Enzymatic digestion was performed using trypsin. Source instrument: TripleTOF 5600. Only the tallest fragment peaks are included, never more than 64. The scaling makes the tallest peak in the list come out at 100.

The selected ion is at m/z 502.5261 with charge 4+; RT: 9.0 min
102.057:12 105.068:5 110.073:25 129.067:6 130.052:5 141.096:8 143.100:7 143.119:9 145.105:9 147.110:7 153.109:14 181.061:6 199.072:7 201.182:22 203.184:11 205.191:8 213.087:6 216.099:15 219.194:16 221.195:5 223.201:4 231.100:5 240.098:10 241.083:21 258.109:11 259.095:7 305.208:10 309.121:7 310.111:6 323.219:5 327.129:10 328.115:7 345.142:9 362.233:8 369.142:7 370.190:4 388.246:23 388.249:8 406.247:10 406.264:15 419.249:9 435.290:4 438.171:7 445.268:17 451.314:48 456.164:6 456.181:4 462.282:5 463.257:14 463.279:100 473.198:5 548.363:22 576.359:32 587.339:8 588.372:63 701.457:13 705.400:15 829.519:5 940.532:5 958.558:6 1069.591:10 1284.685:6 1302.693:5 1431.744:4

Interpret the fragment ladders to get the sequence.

Converting the precursor at m/z 502.5261 (4+) to neutral mass gives 2006.075 Da.

From the C-terminus, the y series, with water plus one proton (19.018) as its origin:
y1 451.314: +432.296 = K(+304.21)
y2 588.372: +137.058 = H
y3 701.457: +113.085 = L/I
y4 829.519: +128.062 = Q
y5 958.558: +129.039 = E
y? 1302.693: +344.135 = a gap that this step does not resolve
y? 1431.744: +129.051 = E
From: last y ion; to: whole peptide (MH+); difference: 575.34 = possibly D + R, after taking off the terminal +304.21 (order not shown)

Here is the b series, read from the N-terminus and starting from a proton (1.007):
b1 406.264: +405.257 = T with the terminal +304.21
b2 463.279: +57.015 = G
b3 576.359: +113.080 = L/I
b4 705.400: +129.041 = E

Sequence with mass gaps: [+304.2054]-TGLE<gap 344.135>EQLHK[+304.2054]. L = Leu or Ile.

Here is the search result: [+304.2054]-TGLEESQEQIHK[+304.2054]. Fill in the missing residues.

344.135 Da is ESQ, whose residues add up to 344.133.
The whole peptide comes to 2006.089 Da, against 2006.075 measured.

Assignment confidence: very high
Explained peaks:
* 463.279 = b2
* 588.372 = y2
* 451.314 = y1
* 576.359 = b3
* 110.073 = immonium H
* 548.363 = a3
* 445.268 = b2-18
* 406.264 = b1
* 705.400 = b4
* 216.099 = int(SQ)
* 701.457 = y3
* 258.109 = int(QE)
* 305.208 = whole tag
* 1069.591 = y6-17
* 240.098 = int(QE-18)
* 587.339 = y7^2
* 1284.685 = y8-18
* 958.558 = y5
* 1302.693 = y8
* 829.519 = y4
* 473.198 = int(SQEQ)
* 940.532 = y5-18
* 435.290 = a2
* 1431.744 = y9